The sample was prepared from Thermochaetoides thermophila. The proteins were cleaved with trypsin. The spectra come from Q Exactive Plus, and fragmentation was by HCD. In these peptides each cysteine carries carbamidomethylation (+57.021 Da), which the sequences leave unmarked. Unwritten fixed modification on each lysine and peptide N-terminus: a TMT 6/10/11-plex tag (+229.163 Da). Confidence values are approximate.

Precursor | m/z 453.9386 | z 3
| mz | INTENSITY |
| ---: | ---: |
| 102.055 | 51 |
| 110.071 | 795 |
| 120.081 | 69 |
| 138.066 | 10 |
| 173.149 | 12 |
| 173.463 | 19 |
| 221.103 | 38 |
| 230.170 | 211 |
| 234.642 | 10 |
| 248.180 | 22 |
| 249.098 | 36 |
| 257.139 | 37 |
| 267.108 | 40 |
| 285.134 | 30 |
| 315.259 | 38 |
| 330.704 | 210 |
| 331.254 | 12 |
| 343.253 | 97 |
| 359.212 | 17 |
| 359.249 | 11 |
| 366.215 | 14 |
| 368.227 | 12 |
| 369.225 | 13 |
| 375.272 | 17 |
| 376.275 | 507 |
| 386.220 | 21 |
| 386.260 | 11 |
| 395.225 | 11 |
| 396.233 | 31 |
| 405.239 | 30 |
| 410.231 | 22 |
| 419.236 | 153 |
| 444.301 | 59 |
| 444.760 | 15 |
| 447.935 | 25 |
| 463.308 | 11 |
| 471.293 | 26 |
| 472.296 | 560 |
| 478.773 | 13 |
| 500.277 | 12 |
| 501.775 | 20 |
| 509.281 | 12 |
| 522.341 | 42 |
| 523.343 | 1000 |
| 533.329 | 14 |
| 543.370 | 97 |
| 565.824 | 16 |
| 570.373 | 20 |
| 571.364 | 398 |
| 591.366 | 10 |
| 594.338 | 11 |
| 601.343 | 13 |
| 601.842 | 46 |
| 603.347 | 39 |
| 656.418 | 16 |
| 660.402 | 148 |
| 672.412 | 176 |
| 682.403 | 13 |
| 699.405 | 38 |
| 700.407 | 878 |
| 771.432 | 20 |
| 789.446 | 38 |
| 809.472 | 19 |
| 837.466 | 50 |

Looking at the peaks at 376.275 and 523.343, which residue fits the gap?
The step is 147.068; phenylalanine (F) has residue mass 147.068 and matches it.

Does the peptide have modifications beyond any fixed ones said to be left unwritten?
None.

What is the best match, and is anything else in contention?
#1 LEVEHFK - confident, 99%

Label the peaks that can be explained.
376.275 [y1 +K]; 523.343 [y2 +F]; 660.402 [y3 +H]; 330.704 [y3^2]; 789.446 [y4 +E]; 395.225 [y4^2]; 444.760 [y5^2 +V]; 509.281 [y6^2 +E]; 343.253 [b1 +L]; 472.296 [b2 +E]; 571.364 [b3 +V]; 700.407 [b4 +E]; 837.466 [b5 +H]; 419.236 [b5^2]; 359.249 [y1-17]; 771.432 [y4-18]; 386.220 [y4-18^2]; 500.277 [y6-18^2]; 682.403 [b4-18]; 410.231 [b5-18^2]; 315.259 [a1]; 444.301 [a2]; 543.370 [a3]; 672.412 [a4]; 809.472 [a5]; 447.935 [precursor-18^3]; 249.098 [int. EH-18]; 257.139 [int. HF-28]; 267.108 [int. EH]; 285.134 [int. HF]; 102.055 [immonium E]; 110.071 [immonium H]; 120.081 [immonium F]; 230.170 [intact tag]

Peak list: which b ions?
b1, b2, b3, b4 and b5.